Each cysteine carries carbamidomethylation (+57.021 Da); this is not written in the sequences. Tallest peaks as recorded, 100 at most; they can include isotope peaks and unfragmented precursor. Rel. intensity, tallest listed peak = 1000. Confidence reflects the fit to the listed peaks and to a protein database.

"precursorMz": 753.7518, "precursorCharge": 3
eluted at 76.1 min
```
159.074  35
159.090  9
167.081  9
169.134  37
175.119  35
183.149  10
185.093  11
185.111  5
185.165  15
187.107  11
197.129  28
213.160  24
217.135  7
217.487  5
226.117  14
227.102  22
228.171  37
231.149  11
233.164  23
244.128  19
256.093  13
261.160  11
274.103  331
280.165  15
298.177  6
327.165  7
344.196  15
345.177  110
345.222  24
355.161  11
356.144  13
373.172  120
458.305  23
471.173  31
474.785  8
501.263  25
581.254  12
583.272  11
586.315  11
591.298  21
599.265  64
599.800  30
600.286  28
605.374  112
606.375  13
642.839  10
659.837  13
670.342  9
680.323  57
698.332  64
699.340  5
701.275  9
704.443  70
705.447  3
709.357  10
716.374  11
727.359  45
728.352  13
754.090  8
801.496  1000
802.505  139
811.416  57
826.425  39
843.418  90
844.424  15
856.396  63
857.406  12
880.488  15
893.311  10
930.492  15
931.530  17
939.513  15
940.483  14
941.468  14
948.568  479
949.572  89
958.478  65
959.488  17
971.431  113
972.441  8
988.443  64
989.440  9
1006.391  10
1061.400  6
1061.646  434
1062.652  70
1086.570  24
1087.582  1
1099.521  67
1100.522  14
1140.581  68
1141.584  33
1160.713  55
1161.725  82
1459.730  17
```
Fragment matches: {"175.119": "y1 +R", "345.222": "y3 +GL", "458.305": "y4 +L", "605.374": "y5 +F", "704.443": "y6 +V", "801.496": "y7 +P", "948.568": "y8 +F", "474.785": "y8++", "1061.646": "y9 +L", "1160.713": "y10 +V", "159.074": "b2 +TG", "274.103": "b3 +D", "373.172": "b4 +V", "501.263": "b5 +K", "727.359": "b7 +PE", "856.396": "b8 +E", "971.431": "b9 +D", "1099.521": "b10 +K", "599.800": "b11++ +V", "931.530": "y8-NH3", "256.093": "b3-H2O", "355.161": "b4-H2O", "709.357": "b7-H2O", "345.177": "a4", "169.134": "int(PV-CO)", "185.165": "int(VL-CO)", "197.129": "int(PV)", "213.160": "int(VL)", "227.102": "int(PE)", "228.171": "int(VK)", "233.164": "int(LF-CO)", "244.128": "int(DK)", "261.160": "int(LF)", "344.196": "int(FPV)", "356.144": "int(PEE)", "471.173": "int(PEED)", "599.265": "int(PEEDK)", "698.332": "int(PEEDKV)", "606.375": "y5 isotope", "699.340": "int(PEEDKV) isotope", "705.447": "y6 isotope", "802.505": "y7 isotope", "857.406": "b8 isotope", "949.572": "y8 isotope", "972.441": "b9 isotope", "1062.652": "y9 isotope", "1100.522": "b10 isotope"}
Candidates, best first:
1) TGDVKPEEDKVLFPVFLGLR: 0.99
Mods: none
Elemental formula: C105H167N25O30
Monoisotopic mass: 2258.2311 Da
Error: +1.1 ppm
Cleavages seen: 16 of 19
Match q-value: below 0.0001
Measured neutral mass: 2258.234 Da

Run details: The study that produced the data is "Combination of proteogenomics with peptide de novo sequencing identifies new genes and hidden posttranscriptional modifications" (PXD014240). The specimen is from Sordaria macrospora. Conditions of this sample: strain: R19027 (wild type); genotype: wild type; genome: PRJNA391581; material: mycelium; time: 7 days; medium: BMM liquid medium; method: trypsin digestion, pH 8. The protease here was trypsin.